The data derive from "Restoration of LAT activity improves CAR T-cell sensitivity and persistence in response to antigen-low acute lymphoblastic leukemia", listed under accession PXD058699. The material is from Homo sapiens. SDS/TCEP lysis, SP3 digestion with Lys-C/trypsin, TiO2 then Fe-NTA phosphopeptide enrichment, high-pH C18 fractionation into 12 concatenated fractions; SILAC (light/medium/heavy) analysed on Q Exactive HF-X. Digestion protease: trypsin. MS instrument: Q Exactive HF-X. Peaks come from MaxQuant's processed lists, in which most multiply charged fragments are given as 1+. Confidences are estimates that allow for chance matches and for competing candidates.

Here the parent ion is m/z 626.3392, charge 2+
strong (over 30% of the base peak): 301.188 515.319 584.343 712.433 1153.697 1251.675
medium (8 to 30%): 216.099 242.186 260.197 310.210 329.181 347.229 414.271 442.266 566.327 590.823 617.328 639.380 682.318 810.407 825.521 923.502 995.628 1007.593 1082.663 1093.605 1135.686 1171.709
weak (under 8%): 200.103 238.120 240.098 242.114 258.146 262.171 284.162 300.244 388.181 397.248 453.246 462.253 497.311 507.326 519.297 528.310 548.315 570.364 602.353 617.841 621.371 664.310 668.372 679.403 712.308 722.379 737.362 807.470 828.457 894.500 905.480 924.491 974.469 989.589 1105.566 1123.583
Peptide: ASGLLKS[+79.9663]PASLK [99%]
Modified residues: phosphorylation on S7; Bond coverage: 10 of 11; Measured neutral mass: 1250.664 Da; Residues the ladder does not order: P8-A9
Ions assigned: 216.099 is b3, 242.186 is y2-H2O, 258.146 is SGL internal, 260.197 is y2, 301.188 is a4, 329.181 is b4, 347.229 is y3, 414.271 is a5, 442.266 is b5, 453.246 is y8-H2O 2+, 462.253 is y8 2+, 497.311 is y5-H2O, 515.319 is y5, 570.364 is b6, 584.343 is y6-H3PO4, 590.823 is y11 2+, 617.328 is p-H2O 2+, 639.380 is b7-H3PO4, 664.310 is y6-H2O, 682.318 is y6, 712.433 is y7-H3PO4, 737.362 is b7, 807.470 is b9-H3PO4, 810.407 is y7, 825.521 is y8-H3PO4, 894.500 is b10-H3PO4, 905.480 is y8-H2O, 923.502 is y8, 974.469 is b10-H2O, 995.628 is y10-H3PO4, 1007.593 is b11-H3PO4, 1082.663 is y11-H3PO4, 1093.605 is y10, 1105.566 is b11, 1251.675 is p